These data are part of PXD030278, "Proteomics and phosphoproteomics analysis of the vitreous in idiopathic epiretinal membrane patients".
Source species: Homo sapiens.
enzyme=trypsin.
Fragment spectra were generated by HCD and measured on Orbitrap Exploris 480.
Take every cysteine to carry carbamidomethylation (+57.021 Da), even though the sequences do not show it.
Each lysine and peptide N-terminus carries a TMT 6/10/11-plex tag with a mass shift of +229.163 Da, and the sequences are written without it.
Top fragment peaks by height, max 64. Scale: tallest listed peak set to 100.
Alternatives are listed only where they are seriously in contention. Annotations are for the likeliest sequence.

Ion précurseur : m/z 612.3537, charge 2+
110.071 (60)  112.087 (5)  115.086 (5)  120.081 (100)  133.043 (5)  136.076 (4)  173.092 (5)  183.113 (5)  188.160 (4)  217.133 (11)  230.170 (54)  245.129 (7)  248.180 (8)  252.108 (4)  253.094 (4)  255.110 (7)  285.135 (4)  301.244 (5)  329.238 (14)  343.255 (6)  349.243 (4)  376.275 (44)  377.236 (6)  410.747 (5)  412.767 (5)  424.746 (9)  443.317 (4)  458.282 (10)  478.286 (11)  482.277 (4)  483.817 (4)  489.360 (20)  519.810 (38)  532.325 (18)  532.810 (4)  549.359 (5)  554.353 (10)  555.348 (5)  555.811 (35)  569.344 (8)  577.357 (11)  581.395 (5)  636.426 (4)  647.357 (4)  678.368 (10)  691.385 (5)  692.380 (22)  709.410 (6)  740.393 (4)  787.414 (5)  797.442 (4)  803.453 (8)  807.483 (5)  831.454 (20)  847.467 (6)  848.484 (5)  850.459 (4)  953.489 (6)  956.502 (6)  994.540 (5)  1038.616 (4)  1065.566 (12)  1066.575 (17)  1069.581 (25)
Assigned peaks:
  112.09 imm. R-17
  120.08 imm. F
  230.17 tag ion
  349.24 a1
  377.24 b1
  424.75 b5^2
  478.29 b2
  532.33 y4
  549.36 a3
  577.36 b3
  647.36 y5
  692.38 b4
  831.45 b5-17
  847.47 y7
  848.48 b5
Putative peptide: FTVDRPFL
Estimated probability: 95%
Elemental formula: C56[13C]4H91N12[15N]O14
Protein: Heparin cofactor 2 (SERPIND1, P05546)
Residues: 469-476
Observed mass: 1222.693 Da